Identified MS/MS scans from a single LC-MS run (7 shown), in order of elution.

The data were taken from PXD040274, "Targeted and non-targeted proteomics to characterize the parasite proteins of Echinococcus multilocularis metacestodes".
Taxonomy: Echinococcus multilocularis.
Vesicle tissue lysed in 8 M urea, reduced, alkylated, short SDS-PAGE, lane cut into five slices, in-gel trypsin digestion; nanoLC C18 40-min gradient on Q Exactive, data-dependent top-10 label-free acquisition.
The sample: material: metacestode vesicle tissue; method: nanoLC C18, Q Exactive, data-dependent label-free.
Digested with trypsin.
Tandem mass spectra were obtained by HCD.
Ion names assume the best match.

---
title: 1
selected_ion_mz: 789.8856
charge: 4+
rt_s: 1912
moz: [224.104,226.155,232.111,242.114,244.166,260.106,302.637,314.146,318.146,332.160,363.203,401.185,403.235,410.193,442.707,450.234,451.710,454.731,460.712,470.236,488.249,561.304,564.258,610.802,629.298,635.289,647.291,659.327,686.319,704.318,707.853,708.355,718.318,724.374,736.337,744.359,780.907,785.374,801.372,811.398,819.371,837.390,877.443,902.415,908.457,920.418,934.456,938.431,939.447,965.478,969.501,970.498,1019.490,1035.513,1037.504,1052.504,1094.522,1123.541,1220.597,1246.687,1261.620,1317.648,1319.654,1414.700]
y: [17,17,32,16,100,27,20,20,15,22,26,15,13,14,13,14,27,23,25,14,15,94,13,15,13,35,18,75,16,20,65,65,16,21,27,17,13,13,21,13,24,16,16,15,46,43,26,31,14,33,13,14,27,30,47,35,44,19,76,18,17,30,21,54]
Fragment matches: [(224.104, "internal GPS-H2O"), (226.155, "y2-H2O"), (242.114, "internal GPS"), (244.166, "y2"), (318.146, "b8(2+)"), (332.160, "internal PSF"), (363.203, "internal PPPA"), (410.193, "b10-H2O(2+)"), (450.234, "internal PPPAS"), (454.731, "y8(2+)"), (460.712, "b11-H2O(2+)"), (561.304, "y5"), (564.258, "b7"), (610.802, "y12(2+)"), (635.289, "b8"), (659.327, "y13(2+)"), (707.853, "y14(2+)"), (708.355, "y14(2+) isotope"), (736.337, "b9"), (811.398, "y7"), (819.371, "b10-H2O"), (837.390, "b10"), (908.457, "y8"), (920.418, "b11-H2O"), (938.431, "b11"), (965.478, "y9"), (1019.490, "b12-H2O"), (1037.504, "b12"), (1052.504, "y10"), (1094.522, "b13"), (1123.541, "y11"), (1220.597, "y12"), (1317.648, "y13"), (1414.700, "y14")]
Possible sequences:
* GGSHGPAATTTVGPSFVSEPPPASGPSYPGYPK selected as M+2 (99%)
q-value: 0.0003 | Observed mass: 3155.513 Da (M+2 peak) | Order not shown by the fragments: G1-A7, P14-E19, S27-Y28, P29-Y31, P32-K33

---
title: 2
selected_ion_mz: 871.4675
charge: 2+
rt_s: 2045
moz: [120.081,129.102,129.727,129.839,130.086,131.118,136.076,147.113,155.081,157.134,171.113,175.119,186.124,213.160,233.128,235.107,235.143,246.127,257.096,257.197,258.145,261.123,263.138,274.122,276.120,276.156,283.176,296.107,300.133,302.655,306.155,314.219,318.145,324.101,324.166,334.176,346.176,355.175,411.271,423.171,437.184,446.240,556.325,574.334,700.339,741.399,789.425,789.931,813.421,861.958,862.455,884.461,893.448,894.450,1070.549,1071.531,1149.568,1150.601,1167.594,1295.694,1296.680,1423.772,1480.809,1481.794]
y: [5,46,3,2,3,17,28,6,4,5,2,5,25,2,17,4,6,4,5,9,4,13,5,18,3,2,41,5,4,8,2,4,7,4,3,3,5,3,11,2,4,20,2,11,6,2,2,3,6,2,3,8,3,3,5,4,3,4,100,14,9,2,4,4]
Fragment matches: [(120.081, "imm F"), (136.076, "imm Y"), (155.081, "internal PG"), (175.119, "y1"), (186.124, "internal GK"), (233.128, "a2"), (235.107, "internal SF"), (257.197, "internal KK"), (261.123, "b2"), (283.176, "internal PGK"), (300.133, "b3-H2O"), (314.219, "internal GKK"), (318.145, "b3"), (355.175, "internal PWA"), (411.271, "internal PGKK"), (446.240, "b4"), (556.325, "b5-H2O"), (574.334, "b5"), (700.339, "y6"), (789.425, "y14(2+)"), (789.931, "y14(2+) isotope"), (813.421, "y7"), (861.958, "parent-H2O(2+)"), (862.455, "parent-NH3(2+)"), (884.461, "y8"), (1070.549, "y9"), (1167.594, "y10"), (1295.694, "y11"), (1423.772, "y12"), (1480.809, "y13")]
Possible sequences:
* YPGKKPWALSFSFGR selected as M+1 (99%)
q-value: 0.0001 | Observed mass: 1740.920 Da (M+1 peak) | Order not shown by the fragments: S10-G14

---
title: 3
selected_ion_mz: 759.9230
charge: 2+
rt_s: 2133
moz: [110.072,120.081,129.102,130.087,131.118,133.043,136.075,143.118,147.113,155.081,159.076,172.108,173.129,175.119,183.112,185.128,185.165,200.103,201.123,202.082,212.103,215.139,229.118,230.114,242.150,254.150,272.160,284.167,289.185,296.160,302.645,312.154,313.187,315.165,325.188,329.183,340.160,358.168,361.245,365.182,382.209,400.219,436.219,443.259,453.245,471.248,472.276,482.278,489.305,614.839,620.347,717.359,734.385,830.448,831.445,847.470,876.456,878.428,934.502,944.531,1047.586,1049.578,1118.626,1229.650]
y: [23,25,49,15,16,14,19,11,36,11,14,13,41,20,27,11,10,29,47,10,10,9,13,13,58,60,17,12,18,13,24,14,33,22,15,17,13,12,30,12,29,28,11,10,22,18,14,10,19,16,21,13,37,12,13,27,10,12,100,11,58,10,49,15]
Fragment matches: [(129.102, "y1-H2O"), (130.087, "y1-NH3"), (147.113, "y1"), (159.076, "b2"), (172.108, "internal QA-CO"), (173.129, "internal SI-CO"), (183.112, "internal SI-H2O"), (185.128, "internal AI"), (200.103, "internal QA"), (201.123, "internal SI"), (212.103, "internal QT-H2O"), (215.139, "internal TL"), (230.114, "internal QT"), (242.150, "internal IQ"), (254.150, "b3-H2O"), (272.160, "b3"), (313.187, "internal IQA"), (315.165, "internal SLN"), (329.183, "internal SIQ"), (361.245, "y3"), (382.209, "b4-H2O"), (400.219, "b4"), (453.245, "b5-H2O"), (472.276, "y4-NH3"), (489.305, "y4"), (614.839, "y11-H2O(2+)"), (620.347, "y5"), (717.359, "y6-NH3"), (734.385, "y6"), (830.448, "y7-NH3"), (831.445, "y7-NH3 isotope"), (847.470, "y7"), (934.502, "y8"), (1047.586, "y9"), (1118.626, "y10"), (1229.650, "y11-NH3")]
Possible sequences:
* ASIQAISLNMQTLK selected as M+1 (99%)
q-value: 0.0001 | Observed mass: 1517.831 Da (M+1 peak) | Order not shown by the fragments: A1-S2, T12-L13

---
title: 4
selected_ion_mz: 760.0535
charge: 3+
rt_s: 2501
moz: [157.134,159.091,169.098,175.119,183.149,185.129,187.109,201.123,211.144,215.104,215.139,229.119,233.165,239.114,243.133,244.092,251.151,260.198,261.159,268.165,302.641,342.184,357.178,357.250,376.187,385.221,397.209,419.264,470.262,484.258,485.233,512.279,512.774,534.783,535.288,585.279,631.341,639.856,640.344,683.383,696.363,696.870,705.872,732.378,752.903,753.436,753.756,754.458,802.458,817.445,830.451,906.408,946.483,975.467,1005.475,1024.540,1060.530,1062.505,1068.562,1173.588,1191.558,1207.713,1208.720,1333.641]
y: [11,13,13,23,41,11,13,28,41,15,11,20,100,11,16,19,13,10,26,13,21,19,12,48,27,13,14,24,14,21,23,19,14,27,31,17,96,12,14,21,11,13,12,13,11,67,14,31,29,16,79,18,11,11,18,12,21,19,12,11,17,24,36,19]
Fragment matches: [(233.165, "a2"), (261.159, "b2"), (357.178, "internal IEN"), (376.187, "b3"), (419.264, "y4"), (470.262, "internal IENL"), (485.233, "internal PDSGK"), (631.341, "y6"), (817.445, "y8"), (946.483, "y9"), (1060.530, "y10"), (1333.641, "y12")]
Possible sequences:
* FIDIENLVC(cam)LNESVPDSGKK selected as M+1 (90%)
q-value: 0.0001 | Observed mass: 2277.139 Da (M+1 peak) | Order not shown by the fragments: F1-I2, I4-V8, C9-L10, S13-V14, P15-D16, S17-K20

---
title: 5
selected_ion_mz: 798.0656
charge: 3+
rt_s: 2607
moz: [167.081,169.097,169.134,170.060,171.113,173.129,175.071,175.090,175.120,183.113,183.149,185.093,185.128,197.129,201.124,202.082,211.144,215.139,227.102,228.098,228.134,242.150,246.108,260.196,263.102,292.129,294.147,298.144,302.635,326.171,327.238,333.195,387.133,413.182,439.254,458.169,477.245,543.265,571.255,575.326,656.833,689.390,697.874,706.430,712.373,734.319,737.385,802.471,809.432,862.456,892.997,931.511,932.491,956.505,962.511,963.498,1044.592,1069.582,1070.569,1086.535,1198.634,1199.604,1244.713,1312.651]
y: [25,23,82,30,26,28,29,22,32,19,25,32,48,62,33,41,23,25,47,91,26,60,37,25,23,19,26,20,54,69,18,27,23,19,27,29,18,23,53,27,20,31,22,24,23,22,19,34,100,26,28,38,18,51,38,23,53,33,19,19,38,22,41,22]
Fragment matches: [(175.071, "b2"), (228.098, "b3-H2O"), (246.108, "b3"), (260.196, "y2"), (689.390, "y6"), (802.471, "y7"), (892.997, "y15(2+)"), (931.511, "y8"), (1044.592, "y9"), (1244.713, "y11")]
Possible sequences:
* SSAMDDPEWKSILEINSEVLK selected as M+1 (90%)
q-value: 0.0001 | Observed mass: 2391.175 Da (M+1 peak) | Order not shown by the fragments: M4-D6, P7-K10, S11-I12, N16-V19, L20-K21

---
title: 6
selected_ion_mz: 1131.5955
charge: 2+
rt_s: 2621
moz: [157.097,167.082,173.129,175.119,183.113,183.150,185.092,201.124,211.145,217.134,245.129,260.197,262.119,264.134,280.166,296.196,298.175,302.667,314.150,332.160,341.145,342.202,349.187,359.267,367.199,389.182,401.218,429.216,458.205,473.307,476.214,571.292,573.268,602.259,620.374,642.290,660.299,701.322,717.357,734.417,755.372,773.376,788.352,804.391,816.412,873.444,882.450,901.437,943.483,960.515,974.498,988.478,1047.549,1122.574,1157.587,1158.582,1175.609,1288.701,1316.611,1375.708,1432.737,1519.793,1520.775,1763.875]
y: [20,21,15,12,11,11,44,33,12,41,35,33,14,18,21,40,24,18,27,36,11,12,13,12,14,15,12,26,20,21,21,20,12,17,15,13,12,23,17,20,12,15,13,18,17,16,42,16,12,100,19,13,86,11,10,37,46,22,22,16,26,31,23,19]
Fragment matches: [(157.097, "internal PS-CO"), (167.082, "internal PS-H2O"), (173.129, "a2"), (183.113, "b2-H2O"), (183.150, "internal LP-CO"), (185.092, "internal PS"), (201.124, "b2"), (211.145, "internal LP"), (217.134, "internal PF-CO"), (245.129, "internal PF"), (260.197, "y2"), (262.119, "internal NF"), (280.166, "internal SLP-H2O"), (296.196, "b3-H2O"), (298.175, "internal SLP"), (314.150, "internal SPF-H2O"), (332.160, "internal SPF"), (341.145, "internal PEN"), (359.267, "y3"), (389.182, "internal PFSG"), (429.216, "internal PSPF"), (473.307, "y4"), (476.214, "internal PFSGS"), (573.268, "internal PSPFSG"), (602.259, "internal PENFN"), (620.374, "y5"), (701.322, "internal PENFNV"), (734.417, "y6"), (873.444, "y16-H2O(2+)"), (882.450, "y16(2+)"), (943.483, "y8-NH3"), (960.515, "y8"), (974.498, "y18(2+)"), (1047.549, "y9"), (1122.574, "parent-NH3(2+)"), (1157.587, "y10-H2O"), (1158.582, "y10-NH3"), (1175.609, "y10"), (1288.701, "y11"), (1375.708, "y12"), (1432.737, "y13"), (1519.793, "y14"), (1763.875, "y16")]
Possible sequences:
* ISLPSPFSGSIQSPENFNVIK selected as M+1 (99%)
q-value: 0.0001 | Observed mass: 2261.176 Da (M+1 peak) | Order not shown by the fragments: I1-S2, P4-S5, P6-F7, P14-E15, I20-K21

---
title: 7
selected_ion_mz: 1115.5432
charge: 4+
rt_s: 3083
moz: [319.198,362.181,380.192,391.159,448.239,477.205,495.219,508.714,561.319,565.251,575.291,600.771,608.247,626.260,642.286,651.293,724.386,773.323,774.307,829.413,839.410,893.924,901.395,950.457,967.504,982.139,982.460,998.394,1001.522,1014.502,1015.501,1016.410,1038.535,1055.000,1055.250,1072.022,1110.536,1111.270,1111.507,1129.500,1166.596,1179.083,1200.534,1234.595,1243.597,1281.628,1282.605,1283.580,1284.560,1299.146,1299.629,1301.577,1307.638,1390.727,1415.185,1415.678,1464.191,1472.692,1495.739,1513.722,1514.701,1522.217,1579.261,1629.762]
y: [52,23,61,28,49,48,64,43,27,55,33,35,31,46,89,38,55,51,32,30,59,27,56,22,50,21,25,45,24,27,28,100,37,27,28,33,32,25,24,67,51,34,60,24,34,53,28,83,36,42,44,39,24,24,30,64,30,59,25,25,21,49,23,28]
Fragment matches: [(319.198, "y3"), (362.181, "b3-H2O"), (380.192, "b3"), (391.159, "internal FQD"), (448.239, "y4"), (477.205, "b4-H2O"), (495.219, "b4"), (508.714, "b8(2+)"), (561.319, "y5"), (565.251, "b9(2+)"), (575.291, "y10-NH3(2+)"), (600.771, "b10(2+)"), (608.247, "b5-H2O"), (626.260, "b5"), (642.286, "b11-H2O(2+)"), (651.293, "b11(2+)"), (724.386, "y6"), (773.323, "b6"), (829.413, "y14(2+)"), (839.410, "y7"), (893.924, "y15(2+)"), (901.395, "b7"), (950.457, "y16(2+)"), (967.504, "y8"), (982.139, "y25(3+)"), (998.394, "b8-H2O"), (1014.502, "y17(2+)"), (1016.410, "b8"), (1038.535, "y9"), (1072.022, "y18(2+)"), (1110.536, "parent-H2O(4+)"), (1111.507, "b9-H2O"), (1129.500, "b9"), (1166.596, "y10"), (1179.083, "y20(2+)"), (1200.534, "b10"), (1234.595, "y21-H2O(2+)"), (1243.597, "y21(2+)"), (1281.628, "y11"), (1283.580, "b11-H2O"), (1284.560, "b11-NH3"), (1299.146, "y22-NH3(2+)"), (1299.629, "b33(3+)"), (1301.577, "b11"), (1307.638, "y22(2+)"), (1415.185, "y24(2+)"), (1415.678, "y24(2+) isotope"), (1464.191, "y25-NH3(2+)"), (1472.692, "y25(2+)"), (1495.739, "b13-H2O"), (1513.722, "b13"), (1522.217, "y26(2+)")]
Possible sequences:
* ELHDMFQDLATLVDSQQETIDKIEYNVDQAKDYIETAK selected as M+2 (99%)
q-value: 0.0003 | Observed mass: 4458.144 Da (M+2 peak) | Order not shown by the fragments: E1-H3, S15-Q16, T19-I20, Y25-V27, T36-K38